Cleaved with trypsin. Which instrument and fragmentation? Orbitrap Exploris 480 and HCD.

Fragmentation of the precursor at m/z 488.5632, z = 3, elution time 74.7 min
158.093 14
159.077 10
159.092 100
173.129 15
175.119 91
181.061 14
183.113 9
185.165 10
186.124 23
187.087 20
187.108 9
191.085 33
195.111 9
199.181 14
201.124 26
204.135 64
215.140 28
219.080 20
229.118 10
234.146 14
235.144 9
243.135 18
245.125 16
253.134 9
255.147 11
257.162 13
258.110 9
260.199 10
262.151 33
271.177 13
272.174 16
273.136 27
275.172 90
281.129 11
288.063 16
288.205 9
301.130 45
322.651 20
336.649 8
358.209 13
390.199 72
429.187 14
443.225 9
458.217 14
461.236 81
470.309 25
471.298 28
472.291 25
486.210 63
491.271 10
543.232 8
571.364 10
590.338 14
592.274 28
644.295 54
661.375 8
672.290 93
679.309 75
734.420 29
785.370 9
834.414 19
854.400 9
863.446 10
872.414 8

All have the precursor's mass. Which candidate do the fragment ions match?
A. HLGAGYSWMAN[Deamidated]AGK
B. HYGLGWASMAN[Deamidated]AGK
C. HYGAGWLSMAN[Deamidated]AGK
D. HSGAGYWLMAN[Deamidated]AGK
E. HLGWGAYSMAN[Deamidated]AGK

HYGAGWLSMAN[Deamidated]AGK, option C.

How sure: confident, 99%
Interpreted peaks:
159.092  Imm-W
672.290  b6
275.172  y3
461.236  y5
679.309  y7
390.199  y4
204.135  y2
486.210  b5
644.295  a6
301.130  b2
191.085  SM-CO internal
592.274  y6
273.136  a2
201.124  LS internal
186.124  y2-H2O
187.087  y4-NH3(2+)
219.080  SM internal
173.129  LS-CO internal
458.217  a5
429.187  b4
257.162  y3-H2O
183.113  LS-H2O internal
187.108  y2-NH3
854.400  b8-H2O
785.370  b7
258.110  AN[Deamidated]A internal
336.649  b6(2+)
872.414  b8